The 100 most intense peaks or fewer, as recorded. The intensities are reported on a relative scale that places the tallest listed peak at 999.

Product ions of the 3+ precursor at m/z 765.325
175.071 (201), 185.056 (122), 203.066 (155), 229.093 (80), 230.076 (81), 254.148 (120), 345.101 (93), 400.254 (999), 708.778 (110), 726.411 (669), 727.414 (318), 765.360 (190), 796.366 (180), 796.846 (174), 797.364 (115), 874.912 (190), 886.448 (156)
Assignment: DSDNDGVNNSM[Oxidation]DKC[Carbamidomethyl]PGTAPGVK [weak, 60%]
Fragment matches: 175.07 = a2, 185.06 = b2-H2O, 203.07 = b2, 229.09 = internal NN, 230.08 = internal DN, 254.15 = internal PGV, 345.10 = internal DND, 400.25 = y4, 726.41 = y8, 727.41 = y8 iso1, 796.37 = y15(2+), 886.45 = y9

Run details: The sample was digested using trypsin. Data were collected on Q Exactive.